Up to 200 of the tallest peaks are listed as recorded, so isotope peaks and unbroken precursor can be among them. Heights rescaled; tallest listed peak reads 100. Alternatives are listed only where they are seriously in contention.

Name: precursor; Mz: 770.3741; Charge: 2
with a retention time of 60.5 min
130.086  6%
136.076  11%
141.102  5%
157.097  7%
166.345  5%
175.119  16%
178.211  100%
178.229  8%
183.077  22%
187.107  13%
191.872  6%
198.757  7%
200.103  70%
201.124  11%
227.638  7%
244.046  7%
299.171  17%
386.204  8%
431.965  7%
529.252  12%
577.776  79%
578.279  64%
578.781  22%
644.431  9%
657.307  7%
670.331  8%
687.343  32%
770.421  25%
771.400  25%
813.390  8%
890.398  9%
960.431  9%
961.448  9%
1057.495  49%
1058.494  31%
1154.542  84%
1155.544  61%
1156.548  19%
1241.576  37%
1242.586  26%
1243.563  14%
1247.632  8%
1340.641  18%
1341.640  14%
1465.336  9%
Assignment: AQVSPPASDMLHMR
Assignment confidence: 99%
Mods: none
Molecular formula: C64H106N20O20S2
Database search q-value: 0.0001
Measured neutral mass: 1538.734 Da
Peak labels: 175.12: y1+ | 183.08: b2-NH3+ | 187.11: internal VS | 200.10: b2+ | 299.17: b3+ | 386.20: b4+ | 529.25: y9++ | 577.78: y10++ | 578.28: y10++ iso1 | 578.78: y10++ iso2 | 687.34: y5+ | 960.43: y8+ | 1057.50: y9+ | 1058.49: y9+ iso1 | 1154.54: y10+ | 1155.54: y10+ iso1 | 1156.55: y10+ iso2 | 1241.58: y11+ | 1242.59: y11+ iso1 | 1340.64: y12+ | 1341.64: y12+ iso1

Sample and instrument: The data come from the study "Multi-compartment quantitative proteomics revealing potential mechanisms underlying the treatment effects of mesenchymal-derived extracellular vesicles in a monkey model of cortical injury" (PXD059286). The sample under study is from Macaca mulatta. Sample details: material: depleted plasma; health: cortical injury of primary motor cortex; time: 14 days after injury (before second infusion). Enzymatic digestion was performed using trypsin. Fragmentation by HCD; spectra measured on Orbitrap Fusion Lumos.